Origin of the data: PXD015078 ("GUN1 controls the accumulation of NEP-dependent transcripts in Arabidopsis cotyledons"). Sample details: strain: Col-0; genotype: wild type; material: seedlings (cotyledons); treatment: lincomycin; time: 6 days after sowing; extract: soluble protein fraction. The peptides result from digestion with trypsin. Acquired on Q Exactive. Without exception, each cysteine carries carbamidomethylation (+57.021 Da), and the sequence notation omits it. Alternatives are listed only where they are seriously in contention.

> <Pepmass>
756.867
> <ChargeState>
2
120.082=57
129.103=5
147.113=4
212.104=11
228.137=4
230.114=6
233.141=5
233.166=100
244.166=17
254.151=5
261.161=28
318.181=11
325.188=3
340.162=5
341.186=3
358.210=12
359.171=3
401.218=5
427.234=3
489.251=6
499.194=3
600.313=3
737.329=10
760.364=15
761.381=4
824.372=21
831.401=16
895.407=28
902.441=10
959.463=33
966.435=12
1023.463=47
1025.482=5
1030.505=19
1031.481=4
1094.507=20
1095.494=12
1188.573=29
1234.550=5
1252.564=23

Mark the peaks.
y1+ +K = 147.113, y2+ +P = 244.166, y3+ +N = 358.210, y4+ +M = 489.251, y6+ +TM[Oxidation] = 737.329, y7+ +S = 824.372, y8+ +A = 895.407, y9+ +A = 966.435, y10+ +G = 1023.463, y11+ +A = 1094.507, y13+ +GT = 1252.564, b2+ +FI = 261.161, b3+ +G = 318.181, y1-H2O+ = 129.103, y3-NH3+ = 341.186, y7-CH4SO+ = 760.364, y8-CH4SO+ = 831.401, y9-CH4SO+ = 902.441, y10-CH4SO+ = 959.463, y11-CH4SO+ = 1030.505, y13-CH4SO+ = 1188.573, y13-H2O+ = 1234.550, b4-H2O+ = 401.218, b7-H2O+ = 600.313, a2+ = 233.166, internal NP = 212.104, internal GTA = 230.114, F immonium = 120.082

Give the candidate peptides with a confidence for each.
  FIGTAGAASTM[Oxidation]MNPK (prob. 0.95)

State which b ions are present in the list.
b2 and b3.